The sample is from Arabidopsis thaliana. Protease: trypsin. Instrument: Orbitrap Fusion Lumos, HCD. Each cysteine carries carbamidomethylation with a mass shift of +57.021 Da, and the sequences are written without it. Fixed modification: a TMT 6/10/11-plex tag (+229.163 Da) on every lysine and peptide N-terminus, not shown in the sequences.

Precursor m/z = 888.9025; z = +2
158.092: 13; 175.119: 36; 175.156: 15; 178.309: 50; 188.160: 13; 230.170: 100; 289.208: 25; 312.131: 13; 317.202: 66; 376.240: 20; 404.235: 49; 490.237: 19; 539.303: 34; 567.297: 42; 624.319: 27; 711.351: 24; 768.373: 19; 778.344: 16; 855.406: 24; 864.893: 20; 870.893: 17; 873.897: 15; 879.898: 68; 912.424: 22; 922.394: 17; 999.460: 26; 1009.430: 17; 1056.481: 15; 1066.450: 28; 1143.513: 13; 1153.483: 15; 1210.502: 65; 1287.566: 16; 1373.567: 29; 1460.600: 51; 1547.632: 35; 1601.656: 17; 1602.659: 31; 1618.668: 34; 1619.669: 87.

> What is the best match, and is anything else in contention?
SSYGSGSGSGSGSGSGNR 99%

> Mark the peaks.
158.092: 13 [y1-17]; 175.119: 36 [y1]; 175.156: 15 [n/a]; 178.309: 50 [n/a]; 188.160: 13 [n/a]; 230.170: 100 [tag ion]; 289.208: 25 [a1]; 312.131: 13 [n/a]; 317.202: 66 [b1]; 376.240: 20 [a2]; 404.235: 49 [b2]; 490.237: 19 [y5]; 539.303: 34 [a3]; 567.297: 42 [b3]; 624.319: 27 [b4]; 711.351: 24 [b5]; 768.373: 19 [b6]; 778.344: 16 [y9]; 855.406: 24 [b7]; 864.893: 20 [n/a]; 870.893: 17 [n/a]; 873.897: 15 [n/a]; 879.898: 68 [prec-18^2]; 912.424: 22 [b8]; 922.394: 17 [y11]; 999.460: 26 [b9]; 1009.430: 17 [y12]; 1056.481: 15 [b10]; 1066.450: 28 [y13]; 1143.513: 13 [b11]; 1153.483: 15 [y14]; 1210.502: 65 [y15]; 1287.566: 16 [b13]; 1373.567: 29 [y16]; 1460.600: 51 [y17]; 1547.632: 35 [n/a]; 1601.656: 17 [n/a]; 1602.659: 31 [n/a]; 1618.668: 34 [n/a]; 1619.669: 87 [n/a].